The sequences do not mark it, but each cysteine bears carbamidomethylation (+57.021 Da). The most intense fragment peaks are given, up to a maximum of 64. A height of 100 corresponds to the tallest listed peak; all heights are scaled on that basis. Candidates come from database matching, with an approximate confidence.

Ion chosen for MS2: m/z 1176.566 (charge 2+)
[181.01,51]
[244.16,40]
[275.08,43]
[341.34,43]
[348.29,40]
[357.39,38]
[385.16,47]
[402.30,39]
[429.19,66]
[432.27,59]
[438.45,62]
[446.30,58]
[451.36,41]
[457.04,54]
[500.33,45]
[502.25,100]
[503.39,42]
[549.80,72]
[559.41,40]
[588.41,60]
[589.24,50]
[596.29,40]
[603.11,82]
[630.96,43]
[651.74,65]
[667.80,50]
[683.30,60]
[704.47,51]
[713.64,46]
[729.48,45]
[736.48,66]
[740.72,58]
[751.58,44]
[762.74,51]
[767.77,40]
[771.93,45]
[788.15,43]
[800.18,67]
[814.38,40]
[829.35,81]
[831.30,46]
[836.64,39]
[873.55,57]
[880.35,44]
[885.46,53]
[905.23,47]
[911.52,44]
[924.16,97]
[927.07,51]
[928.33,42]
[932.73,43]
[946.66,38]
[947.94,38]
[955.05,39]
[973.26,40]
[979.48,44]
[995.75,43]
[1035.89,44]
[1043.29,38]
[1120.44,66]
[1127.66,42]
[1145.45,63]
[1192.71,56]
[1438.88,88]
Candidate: M[+15.9949]PSAVGYQPTLAEEM[+15.9949]GLLQER [90%]
Formula: C100H162N26O35S2; Cleavages seen: 5 of 20; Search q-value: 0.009; Neutral mass: 2351.117 Da; Order not shown by the fragments: M1-V5, Y7-L11, E13-L18, Q19-R21
Peaks accounted for: {"385.16": "b4-H2O", "432.27": "y3", "502.25": "b5", "503.39": "b5+i", "559.41": "b6", "596.29": "y10²⁺", "1120.44": "y9"}

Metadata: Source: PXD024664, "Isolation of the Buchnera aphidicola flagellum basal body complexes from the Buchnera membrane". Organism: Buchnera aphidicola str. APS (Acyrthosiphon pisum). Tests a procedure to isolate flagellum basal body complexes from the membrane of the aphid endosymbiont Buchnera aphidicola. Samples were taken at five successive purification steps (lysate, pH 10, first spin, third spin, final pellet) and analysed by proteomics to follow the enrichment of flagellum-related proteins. Recorded for this sample: strain: APS (symbiont of Acyrthosiphon pisum); material: Buchnera cells isolated from pea aphids; host: Acyrthosiphon pisum line LSR1, 4th instar. Enzymatic digestion was performed using trypsin. Mass spectrometer: Orbitrap Fusion. Expect fragment mass errors of up to 0.5 m/z.